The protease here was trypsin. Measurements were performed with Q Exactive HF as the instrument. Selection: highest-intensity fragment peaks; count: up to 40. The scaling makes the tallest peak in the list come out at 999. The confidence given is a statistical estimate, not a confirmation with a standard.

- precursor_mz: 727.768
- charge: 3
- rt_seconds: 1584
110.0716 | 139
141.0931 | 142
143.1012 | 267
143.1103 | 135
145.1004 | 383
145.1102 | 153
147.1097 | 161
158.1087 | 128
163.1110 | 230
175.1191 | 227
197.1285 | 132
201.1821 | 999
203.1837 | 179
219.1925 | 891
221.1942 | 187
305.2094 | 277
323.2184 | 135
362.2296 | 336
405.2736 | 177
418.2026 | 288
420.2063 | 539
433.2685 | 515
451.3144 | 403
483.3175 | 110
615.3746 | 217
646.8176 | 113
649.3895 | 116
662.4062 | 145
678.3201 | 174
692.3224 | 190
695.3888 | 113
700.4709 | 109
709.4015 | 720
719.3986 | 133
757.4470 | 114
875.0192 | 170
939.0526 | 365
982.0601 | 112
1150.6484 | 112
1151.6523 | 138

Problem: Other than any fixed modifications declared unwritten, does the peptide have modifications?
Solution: Yes, modified as follows: an iTRAQ 8-plex tag on the N-terminus, an iTRAQ 8-plex tag on K9 and an iTRAQ 8-plex tag on K12.

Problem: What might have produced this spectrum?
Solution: [+304.2054]-GAPLNTPVK[+304.2054]EDK[+304.2054] (confidence 99%)

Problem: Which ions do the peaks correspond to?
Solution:
- 433.27: b2
- 451.31: y1
- 362.23: b1
- 305.21: cleaved tag
- 405.27: a2
- 875.02: y10++
- 662.41: y6++
- 757.45: b5
- 695.39: y3